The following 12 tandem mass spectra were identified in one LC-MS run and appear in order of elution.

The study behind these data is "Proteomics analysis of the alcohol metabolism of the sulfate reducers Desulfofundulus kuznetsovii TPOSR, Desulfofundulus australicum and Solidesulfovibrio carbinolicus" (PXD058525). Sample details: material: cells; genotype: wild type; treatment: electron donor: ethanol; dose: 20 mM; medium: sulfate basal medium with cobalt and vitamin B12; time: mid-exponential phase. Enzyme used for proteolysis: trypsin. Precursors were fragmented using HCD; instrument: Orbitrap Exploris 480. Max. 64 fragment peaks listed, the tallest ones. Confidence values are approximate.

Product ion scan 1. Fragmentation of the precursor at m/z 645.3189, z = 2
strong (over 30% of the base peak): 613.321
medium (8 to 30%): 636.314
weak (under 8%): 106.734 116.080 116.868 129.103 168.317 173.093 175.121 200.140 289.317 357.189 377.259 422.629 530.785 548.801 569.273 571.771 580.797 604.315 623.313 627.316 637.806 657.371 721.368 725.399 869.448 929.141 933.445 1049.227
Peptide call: EARPDAIM[Oxidation]GTGR [strong]
Cleavages seen: 4 of 11 | Protein: Malate dehydrogenase (C3Y92_04735, A0A4P6HIF0) | Order taken from the database: A2-R3, P4-D5, A6-G11
Assignments: [(173.093, "a2"), (175.121, "y1"), (357.189, "b3"), (548.801, "y11-CH4SO++"), (569.273, "b5"), (580.797, "y11++"), (613.321, "parent-CH4SO++"), (636.314, "parent-H2O++"), (657.371, "y7-CH4SO"), (721.368, "y7"), (869.448, "y9-CH4SO"), (933.445, "y9")]

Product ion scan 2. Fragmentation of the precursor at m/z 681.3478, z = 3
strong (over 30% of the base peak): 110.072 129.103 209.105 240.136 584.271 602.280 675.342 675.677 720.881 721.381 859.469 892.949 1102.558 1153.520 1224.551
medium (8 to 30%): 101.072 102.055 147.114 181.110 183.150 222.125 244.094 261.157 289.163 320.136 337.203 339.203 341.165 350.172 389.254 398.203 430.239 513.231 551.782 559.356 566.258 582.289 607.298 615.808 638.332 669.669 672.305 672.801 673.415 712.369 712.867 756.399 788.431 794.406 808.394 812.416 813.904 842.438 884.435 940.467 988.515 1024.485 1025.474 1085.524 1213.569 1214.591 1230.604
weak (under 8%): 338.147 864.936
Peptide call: EKGTDAPIQNEADNGLKNK [very strong]
Cleavages seen: 16 of 18 | Protein: Peptidyl-prolyl cis-trans isomerase (C3Y92_08645, A0A4P6I0N0) | Order taken from the database: G3-T4, G15-L16
Assignments: [(101.072, "Q immonium"), (102.055, "a1"), (129.103, "y1-H2O"), (147.114, "y1"), (240.136, "b2-H2O"), (244.094, "int. NE"), (261.157, "y2"), (337.203, "y6++"), (339.203, "int. PIQ"), (341.165, "b7-H2O++"), (350.172, "b7++"), (389.254, "y3"), (398.203, "b4-H2O"), (430.239, "y8++"), (513.231, "b5-H2O"), (551.782, "y10++"), (559.356, "y5"), (582.289, "int. PIQNE"), (584.271, "b6-H2O"), (602.280, "b6"), (607.298, "y11-NH3++"), (615.808, "y11++"), (638.332, "y18+++"), (675.342, "parent-H2O+++"), (675.677, "parent-NH3+++"), (712.369, "y13-NH3++"), (712.867, "y13-NH3++ M+1"), (720.881, "y13++"), (721.381, "y13++ M+1"), (756.399, "y14++"), (788.431, "y7"), (794.406, "b8-H2O"), (812.416, "b8"), (813.904, "y15++"), (842.438, "y8-NH3"), (859.469, "y8"), (884.435, "y17-NH3++"), (892.949, "y17++"), (940.467, "b9"), (988.515, "y9"), (1085.524, "y10-NH3"), (1102.558, "y10"), (1230.604, "y11")]
Probable second peptide in the scan: HAESEYNLENR, 2+, precursor 681.31. Ions: b2 209.105, y2 289.163, b3 338.147, y6 808.394, y9 1153.520, y10 1224.551

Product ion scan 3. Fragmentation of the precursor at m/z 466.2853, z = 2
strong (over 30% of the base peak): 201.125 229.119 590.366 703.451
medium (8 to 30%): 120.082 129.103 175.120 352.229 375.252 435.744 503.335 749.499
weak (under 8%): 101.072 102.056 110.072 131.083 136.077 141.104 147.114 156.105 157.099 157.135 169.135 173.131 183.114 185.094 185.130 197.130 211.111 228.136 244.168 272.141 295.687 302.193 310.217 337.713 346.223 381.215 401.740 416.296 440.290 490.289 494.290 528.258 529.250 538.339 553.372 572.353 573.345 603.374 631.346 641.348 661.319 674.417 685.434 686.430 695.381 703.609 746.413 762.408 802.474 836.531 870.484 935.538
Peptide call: DIISSLKR [very strong]
Cleavages seen: 5 of 7 | Protein: YitT family protein (C3Y92_14150, A0A4P6HM94) | Order taken from the database: D1-I2, L6-K7
Assignments: [(175.120, "y1"), (201.125, "a2"), (211.111, "b2-H2O"), (229.119, "b2"), (295.687, "y5++"), (352.229, "y6++"), (416.296, "y3"), (503.335, "y4"), (572.353, "y5-H2O"), (573.345, "y5-NH3"), (590.366, "y5"), (685.434, "y6-H2O"), (686.430, "y6-NH3"), (703.451, "y6")]

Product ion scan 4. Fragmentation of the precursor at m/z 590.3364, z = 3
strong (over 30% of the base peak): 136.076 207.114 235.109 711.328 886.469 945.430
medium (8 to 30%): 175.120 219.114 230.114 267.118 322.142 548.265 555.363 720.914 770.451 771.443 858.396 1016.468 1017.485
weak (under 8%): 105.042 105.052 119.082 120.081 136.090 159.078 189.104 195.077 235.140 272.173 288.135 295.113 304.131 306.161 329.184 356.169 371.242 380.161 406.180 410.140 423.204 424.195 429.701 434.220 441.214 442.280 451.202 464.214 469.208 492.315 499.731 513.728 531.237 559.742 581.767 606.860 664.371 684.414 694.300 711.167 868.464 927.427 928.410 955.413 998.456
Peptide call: TQVIDTEVSPGVIVRR [strong]
Cleavages seen: 6 of 15 | Protein: Translation initiation factor IF-2 (infB, A0A4P6HNW6) | Order taken from the database: T1-Q2, T6-V8, S9-R15
Assignments: [(175.120, "y1"), (230.114, "b2"), (329.184, "b3"), (442.280, "y8++"), (606.860, "y11++"), (664.371, "y12++"), (720.914, "y13++"), (770.451, "y14++")]
Probable second peptide in the scan: YASFYNQMR, 2+, precursor 590.27. Ions: b2 235.109, y2 306.161, b3 322.142, y3 434.220, b4 469.208, y4 548.265, y5 711.328, y6 858.396, y7 945.430, y8 1016.468

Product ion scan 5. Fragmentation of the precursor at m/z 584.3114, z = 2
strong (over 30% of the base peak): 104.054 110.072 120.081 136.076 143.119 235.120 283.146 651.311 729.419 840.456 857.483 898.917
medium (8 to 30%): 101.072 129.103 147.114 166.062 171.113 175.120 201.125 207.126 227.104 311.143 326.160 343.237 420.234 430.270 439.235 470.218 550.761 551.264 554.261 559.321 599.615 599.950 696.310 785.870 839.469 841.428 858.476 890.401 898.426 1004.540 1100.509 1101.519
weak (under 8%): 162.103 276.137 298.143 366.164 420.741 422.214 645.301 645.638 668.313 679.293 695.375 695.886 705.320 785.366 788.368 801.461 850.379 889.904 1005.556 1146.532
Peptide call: YFQGIESPVK [very strong]
Cleavages seen: 6 of 9 | Protein: isocitrate dehydrogenase (NADP(+)) (C3Y92_12950, A0A4P6HM41) | Order taken from the database: G4-E6, P8-V9
Assignments: [(101.072, "Q immonium"), (120.081, "F immonium"), (129.103, "y1-H2O"), (136.076, "Y immonium"), (147.114, "y1"), (283.146, "a2"), (311.143, "b2"), (343.237, "y3"), (420.234, "y8-H2O++"), (430.270, "y4"), (729.419, "y7"), (839.469, "y8-H2O"), (840.456, "y8-NH3"), (857.483, "y8"), (1004.540, "y9")]

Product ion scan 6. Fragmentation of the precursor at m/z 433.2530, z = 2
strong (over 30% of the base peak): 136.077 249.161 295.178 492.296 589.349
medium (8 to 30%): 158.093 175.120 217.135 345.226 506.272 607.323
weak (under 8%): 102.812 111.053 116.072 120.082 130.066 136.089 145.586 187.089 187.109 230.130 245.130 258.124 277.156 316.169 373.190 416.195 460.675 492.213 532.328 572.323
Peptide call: LYPFAVR [strong]
Cleavages seen: 4 of 6 | Protein: 4Fe-4S ferredoxin (C3Y92_19010, A0A4P6HQ19) | Order taken from the database: L1-Y2, A5-V6
Assignments: [(120.082, "F immonium"), (136.077, "Y immonium"), (158.093, "y1-NH3"), (175.120, "y1"), (217.135, "int. PF-CO"), (245.130, "int. PF"), (249.161, "a2"), (277.156, "b2"), (295.178, "y5++"), (316.169, "int. PFA"), (345.226, "y3"), (492.296, "y4"), (572.323, "y5-NH3"), (589.349, "y5")]

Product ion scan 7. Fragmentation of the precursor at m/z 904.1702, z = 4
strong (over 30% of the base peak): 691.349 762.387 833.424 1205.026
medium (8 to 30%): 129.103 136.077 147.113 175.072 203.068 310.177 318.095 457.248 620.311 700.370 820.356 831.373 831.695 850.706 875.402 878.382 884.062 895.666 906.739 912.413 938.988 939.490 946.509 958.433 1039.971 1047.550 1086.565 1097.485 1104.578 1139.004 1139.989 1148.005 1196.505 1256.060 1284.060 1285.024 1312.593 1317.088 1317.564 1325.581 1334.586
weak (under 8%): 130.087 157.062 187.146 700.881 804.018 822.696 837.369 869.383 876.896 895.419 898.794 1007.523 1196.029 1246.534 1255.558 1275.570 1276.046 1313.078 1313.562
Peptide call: SDDQDEDAINKRHDIYYDTNTGTLAAAYFYK [very strong]
Cleavages seen: 19 of 30 | Protein: Adenylate kinase (adk, A0A4P6I2T3) | Order taken from the database: S1-D2, Q4-D14
Assignments: [(129.103, "y1-H2O"), (130.087, "y1-NH3"), (136.077, "Y immonium"), (147.113, "y1"), (175.072, "a2"), (203.068, "b2"), (310.177, "y2"), (318.095, "b3"), (457.248, "y3"), (620.311, "y4"), (691.349, "y5"), (762.387, "y6"), (820.356, "b14++"), (833.424, "y7"), (837.369, "b21+++"), (876.896, "b15++"), (946.509, "y8"), (958.433, "b16++"), (1039.971, "b17++"), (1047.550, "y9"), (1086.565, "y10-H2O"), (1097.485, "b18++"), (1104.578, "y10"), (1139.004, "b19-H2O++"), (1148.005, "b19++"), (1196.029, "b20-H2O++"), (1196.505, "b20-NH3++"), (1205.026, "b20++"), (1246.534, "b21-H2O++"), (1255.558, "b21++"), (1256.060, "b21++ M+1"), (1284.060, "b22++"), (1325.581, "b23-H2O++"), (1334.586, "b23++")]

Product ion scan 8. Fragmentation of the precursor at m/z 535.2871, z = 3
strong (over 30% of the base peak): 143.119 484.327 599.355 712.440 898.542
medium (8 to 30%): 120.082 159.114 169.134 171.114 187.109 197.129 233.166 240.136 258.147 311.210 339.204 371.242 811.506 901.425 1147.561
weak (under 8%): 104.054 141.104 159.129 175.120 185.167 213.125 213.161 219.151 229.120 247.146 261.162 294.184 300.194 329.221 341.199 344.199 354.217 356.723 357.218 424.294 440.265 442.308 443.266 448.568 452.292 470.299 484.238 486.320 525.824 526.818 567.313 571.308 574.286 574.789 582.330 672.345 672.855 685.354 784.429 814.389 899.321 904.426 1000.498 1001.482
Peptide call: FIPVFVSENMVGHK [strong]
Cleavages seen: 9 of 13 | Protein: Small ribosomal subunit protein uS19 (rpsS, A0A4P6I3I0) | Order taken from the database: F1-I2, P3-V4, G12-K14
Assignments: [(104.054, "M immonium"), (120.082, "F immonium"), (233.166, "a2"), (261.162, "b2"), (341.199, "y3"), (440.265, "y4"), (448.568, "y12+++"), (571.308, "y5"), (574.286, "y10++"), (672.345, "y12++"), (685.354, "y6"), (814.389, "y7"), (901.425, "y8"), (1000.498, "y9"), (1147.561, "y10")]
Probable second peptide in the scan: GLSVIDLPVR, 2+, precursor 534.83. Ions: b2 171.114, y1 175.120, b3 258.147, b4 357.218, y3 371.242, b5 470.299, y4 484.327, y5 599.355, y6 712.440, y7 811.506, y8 898.542

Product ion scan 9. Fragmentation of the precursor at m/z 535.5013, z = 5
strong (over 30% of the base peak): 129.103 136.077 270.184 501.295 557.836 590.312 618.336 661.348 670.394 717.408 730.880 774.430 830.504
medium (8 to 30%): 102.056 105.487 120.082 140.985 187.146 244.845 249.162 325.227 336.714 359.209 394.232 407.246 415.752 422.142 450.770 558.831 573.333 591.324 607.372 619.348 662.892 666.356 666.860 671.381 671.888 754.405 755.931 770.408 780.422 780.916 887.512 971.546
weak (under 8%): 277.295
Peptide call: YLKPAFGEKEPAEVLTLDLDRLR [strong]
Cleavages seen: 8 of 22 | Protein: Integrase (C3Y92_02500, A0A4P6HI33) | Order taken from the database: Y1-E10, P11-A12, L19-R23
Assignments: [(102.056, "E immonium"), (120.082, "F immonium"), (136.077, "Y immonium"), (249.162, "a2"), (336.714, "y5++"), (394.232, "y6++"), (450.770, "y7++"), (501.295, "y8++"), (557.836, "y9++"), (607.372, "y10++"), (662.892, "y11-H2O++"), (666.356, "b12++"), (666.860, "b12++ M+1"), (671.888, "y11++"), (730.880, "b13++"), (755.931, "y13++"), (780.422, "b14++")]
Probable second peptide in the scan: LHGVPNVLLAGMNIR, 3+, precursor 535.31. Ions: b4 407.246, y5 590.312, b6 618.336, y6 661.348, b7 717.408, y7 774.430

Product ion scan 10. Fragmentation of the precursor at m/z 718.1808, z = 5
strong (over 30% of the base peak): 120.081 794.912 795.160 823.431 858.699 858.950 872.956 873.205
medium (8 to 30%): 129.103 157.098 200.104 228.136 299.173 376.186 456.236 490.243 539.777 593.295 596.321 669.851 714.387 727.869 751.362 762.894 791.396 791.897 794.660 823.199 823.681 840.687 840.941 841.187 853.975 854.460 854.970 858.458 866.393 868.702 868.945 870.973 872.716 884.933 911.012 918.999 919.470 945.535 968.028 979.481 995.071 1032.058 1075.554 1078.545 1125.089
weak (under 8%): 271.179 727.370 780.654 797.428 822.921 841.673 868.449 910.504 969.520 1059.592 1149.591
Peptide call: VGAAIGVGGDRGERVQALLDAGADFLVLDSAHGHSR [very strong]
Cleavages seen: 18 of 35 | Protein: Inosine-5'-monophosphate dehydrogenase (guaB, A0A4P6HQZ5) | Order taken from the database: V1-G2, I5-D10, R11-L18, S30-A31, G33-R36
Assignments: [(120.081, "F immonium"), (129.103, "a2"), (157.098, "b2"), (200.104, "int. GAA"), (228.136, "b3"), (271.179, "a4"), (299.173, "b4"), (376.186, "y7++"), (456.236, "y4"), (490.243, "y9++"), (539.777, "y10++"), (593.295, "y5"), (596.321, "y11++"), (669.851, "y12++"), (727.370, "y13++"), (727.869, "y13++ M+1"), (751.362, "y7"), (762.894, "y14++"), (791.396, "y15++"), (791.897, "y15++ M+1"), (797.428, "b10"), (853.975, "b18++"), (866.393, "y8"), (910.504, "b19++"), (911.012, "b19++ M+1"), (968.028, "b20++"), (979.481, "y9"), (1032.058, "b22++"), (1078.545, "y10"), (1125.089, "b24++")]

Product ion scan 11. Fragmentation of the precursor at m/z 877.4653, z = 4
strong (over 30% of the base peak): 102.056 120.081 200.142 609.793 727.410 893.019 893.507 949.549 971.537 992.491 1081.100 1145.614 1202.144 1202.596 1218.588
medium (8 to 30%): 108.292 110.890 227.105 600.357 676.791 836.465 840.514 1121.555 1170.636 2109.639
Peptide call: RSELLQLMAQKPYLLLFDEPESGVDLENMK [strong]
Cleavages seen: 8 of 29 | Protein: ABC transporter ATP-binding protein (C3Y92_11285, A0A4P6HKW6) | Order taken from the database: R1-Q6, L7-M8, A9-Q10, K11-L14, F17-E19, P20-E21, S22-K30
Assignments: [(102.056, "E immonium"), (120.081, "F immonium"), (227.105, "int. EP"), (609.793, "y11++"), (727.410, "b6"), (836.465, "b14++"), (893.019, "b15++"), (949.549, "b16++"), (971.537, "b8"), (992.491, "y9"), (1170.636, "b10"), (1218.588, "y11")]

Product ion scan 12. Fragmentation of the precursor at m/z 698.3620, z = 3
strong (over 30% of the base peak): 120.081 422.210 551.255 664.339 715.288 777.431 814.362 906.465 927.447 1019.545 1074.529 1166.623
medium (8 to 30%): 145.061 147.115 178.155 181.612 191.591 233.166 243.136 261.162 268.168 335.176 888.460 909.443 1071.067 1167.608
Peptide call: GSGETDPAVLFLELLESGMK [very strong]
Cleavages seen: 12 of 19 | Protein: Alanine--tRNA ligase (alaS, A0A4P6HHZ8) | Order taken from the database: G1-S2, G3-A8, G18-M19
Assignments: [(120.081, "F immonium"), (145.061, "b2"), (147.115, "y1"), (233.166, "int. LF-CO"), (243.136, "int. LE"), (261.162, "int. LF"), (268.168, "int. PAV"), (335.176, "y3"), (422.210, "y4"), (551.255, "y5"), (664.339, "y6"), (715.288, "b8"), (777.431, "y7"), (814.362, "b9"), (888.460, "y8-H2O"), (906.465, "y8"), (909.443, "b10-H2O"), (927.447, "b10"), (1019.545, "y9"), (1074.529, "b11"), (1166.623, "y10")]